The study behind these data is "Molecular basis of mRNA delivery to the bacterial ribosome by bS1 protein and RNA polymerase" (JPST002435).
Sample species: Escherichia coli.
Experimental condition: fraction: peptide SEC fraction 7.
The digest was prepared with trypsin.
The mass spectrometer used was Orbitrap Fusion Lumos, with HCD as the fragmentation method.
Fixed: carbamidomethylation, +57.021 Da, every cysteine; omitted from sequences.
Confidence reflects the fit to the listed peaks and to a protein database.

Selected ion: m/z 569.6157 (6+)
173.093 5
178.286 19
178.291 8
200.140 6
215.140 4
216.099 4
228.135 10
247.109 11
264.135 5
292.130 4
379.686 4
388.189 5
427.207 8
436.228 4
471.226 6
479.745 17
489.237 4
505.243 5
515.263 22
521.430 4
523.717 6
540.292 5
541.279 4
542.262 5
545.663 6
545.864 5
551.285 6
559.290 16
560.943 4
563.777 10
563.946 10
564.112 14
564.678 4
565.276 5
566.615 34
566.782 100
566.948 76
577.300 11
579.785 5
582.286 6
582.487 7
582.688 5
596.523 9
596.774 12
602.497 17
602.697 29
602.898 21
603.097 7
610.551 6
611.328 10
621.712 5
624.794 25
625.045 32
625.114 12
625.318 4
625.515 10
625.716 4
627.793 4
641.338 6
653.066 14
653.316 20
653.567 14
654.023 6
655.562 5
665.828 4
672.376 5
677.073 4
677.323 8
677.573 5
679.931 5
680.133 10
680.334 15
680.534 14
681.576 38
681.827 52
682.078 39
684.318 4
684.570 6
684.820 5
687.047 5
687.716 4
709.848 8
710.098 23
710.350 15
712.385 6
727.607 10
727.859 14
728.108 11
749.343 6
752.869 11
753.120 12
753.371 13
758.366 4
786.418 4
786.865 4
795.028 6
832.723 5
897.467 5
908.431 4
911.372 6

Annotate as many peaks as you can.
264.135 [a2] | 292.130 [b2] | 379.686 [y6++] | 388.189 [b3-NH3] | 427.207 [y3] | 436.228 [y7++] | 479.745 [y8++] | 489.237 [b4-NH3] | 515.263 [y9++] | 540.292 [y4] | 542.262 [internal-KYSY] | 559.290 [b5-H2O] | 566.615 [precursor-H2O^6] | 566.782 [precursor-NH3^6] | 566.948 [precursor-NH3^6 13C] | 577.300 [b5] | 579.785 [y10++] | 611.328 [y5] | 672.376 [b6-H2O] | 749.343 [y18+++] | 758.366 [y6] | 786.418 [b7-H2O] | 795.028 [y19+++] | 832.723 [y20+++] | 908.431 [y22+++]

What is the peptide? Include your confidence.
  QYITALNIIHYMHDKYSYEASLM(ox)ALHDR [0.99]

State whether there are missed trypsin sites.
1 altogether: after K15.

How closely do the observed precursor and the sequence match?
The theoretical value, m/z 569.6136, yields a relative error of +3.7 ppm.